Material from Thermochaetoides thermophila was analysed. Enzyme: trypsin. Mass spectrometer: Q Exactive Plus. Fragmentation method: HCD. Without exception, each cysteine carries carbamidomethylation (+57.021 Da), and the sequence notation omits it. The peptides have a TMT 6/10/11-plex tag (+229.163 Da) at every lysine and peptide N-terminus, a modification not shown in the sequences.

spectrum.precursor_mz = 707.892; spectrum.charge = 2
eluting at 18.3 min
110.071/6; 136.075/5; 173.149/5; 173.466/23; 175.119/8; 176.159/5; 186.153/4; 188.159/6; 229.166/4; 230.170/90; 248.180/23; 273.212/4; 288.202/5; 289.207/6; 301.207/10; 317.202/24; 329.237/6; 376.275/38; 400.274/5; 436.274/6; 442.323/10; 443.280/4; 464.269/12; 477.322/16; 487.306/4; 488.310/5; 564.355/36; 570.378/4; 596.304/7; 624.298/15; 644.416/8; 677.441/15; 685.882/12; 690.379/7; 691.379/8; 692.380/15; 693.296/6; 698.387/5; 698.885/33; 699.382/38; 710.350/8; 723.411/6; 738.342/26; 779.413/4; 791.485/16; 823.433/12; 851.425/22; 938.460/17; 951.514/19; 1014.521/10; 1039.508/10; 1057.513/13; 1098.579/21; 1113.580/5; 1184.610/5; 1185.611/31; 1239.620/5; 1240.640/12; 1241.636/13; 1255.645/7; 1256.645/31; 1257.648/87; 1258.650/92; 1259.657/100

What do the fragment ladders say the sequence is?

Taking the precursor at m/z 707.892 with its charge of 2+, we get a neutral mass of 1413.769 Da.

y-ion ladder, read starting at the C-terminus, from H2O plus a proton (19.018):
y1 376.275: +357.257 = K(+229.16)
y2 477.322: +101.047 = T
y3 564.355: +87.033 = S
y4 677.441: +113.086 = L/I
y5 791.485: +114.044 = N
y6 951.514: +160.029 = C(+57.02)
y7 1098.579: +147.065 = F
Last y ion to MH+: 316.20 = S with the terminal +229.16

b ladder (N-terminus first), start = proton (1.007):
b1 317.202: +316.195 = S with the terminal +229.16
b2 464.269: +147.067 = F
b3 624.298: +160.029 = C(+57.02)
b4 738.342: +114.044 = N
b5 851.425: +113.083 = L/I
b6 938.460: +87.035 = S
b7 1039.508: +101.048 = T
Whole peptide (MH+, less water) minus the last b ion: 357.26 = K(+229.16)

The matched sequence, SFCNLSTK, has a theoretical mass of 1413.769 Da. Caveat: nothing in these steps tells L from I.

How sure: firm, 99%
What each peak is:
mz,ion
376.275,y1
477.322,y2
564.355,y3
677.441,y4
791.485,y5
951.514,y6
1098.579,y7
317.202,b1
464.269,b2
624.298,b3
738.342,b4
851.425,b5
938.460,b6
1039.508,b7
289.207,a1
436.274,a2
596.304,a3
710.350,a4
823.433,a5
698.885,p-H2O++
699.382,p-NH3++
230.170,tag ion